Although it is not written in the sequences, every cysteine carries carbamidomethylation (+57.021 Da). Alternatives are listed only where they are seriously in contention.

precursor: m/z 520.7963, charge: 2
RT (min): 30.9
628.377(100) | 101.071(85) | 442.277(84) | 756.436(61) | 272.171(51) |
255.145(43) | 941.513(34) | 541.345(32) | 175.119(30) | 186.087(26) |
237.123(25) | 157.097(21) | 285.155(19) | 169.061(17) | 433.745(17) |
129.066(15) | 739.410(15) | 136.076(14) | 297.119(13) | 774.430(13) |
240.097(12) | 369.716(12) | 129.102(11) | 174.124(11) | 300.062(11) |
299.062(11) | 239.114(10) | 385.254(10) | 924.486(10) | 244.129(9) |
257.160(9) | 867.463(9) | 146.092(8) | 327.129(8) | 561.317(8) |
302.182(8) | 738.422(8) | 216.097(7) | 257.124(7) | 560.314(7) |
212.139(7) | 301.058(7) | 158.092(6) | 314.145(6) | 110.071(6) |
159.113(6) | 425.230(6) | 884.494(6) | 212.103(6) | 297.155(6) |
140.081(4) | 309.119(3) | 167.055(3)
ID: VGQQSVGLPR
Posterior probability: 0.99
Elemental formula: C44H77N15O14
Explained intensity: 75%
Bonds covered: 9 of 9
Stretches of unproven order: none
Ions assigned: 175.12: y1, 272.17: y2, 385.25: y3, 442.28: y4, 541.35: y5, 628.38: y6, 756.44: y7, 884.49: y8, 941.51: y9, 157.10: b2, 285.16: b3, 158.09: y1-NH3, 255.15: y2-NH3, 738.42: y7-H2O, 739.41: y7-NH3, 369.72: y7-H2O^2, 867.46: y8-NH3, 433.75: y8-H2O^2, 924.49: y9-NH3, 129.10: a2, 257.16: a3, 186.09: internal GQ, 216.10: internal QS, 244.13: internal SVG, 257.12: internal QQ, 314.15: internal GQQ, 101.07: immonium Q

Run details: Sample from Synechococcus elongatus PCC 7942 = FACHB-805. Sample details: strain: PCC 7942; material: isolated thylakoid membranes; genotype: wild type; medium: BG11; treatment: growth light (40 µmol photons m-2 s-1); time: 14 days. Proteolytic enzyme: trypsin. Spectra were acquired on Q Exactive.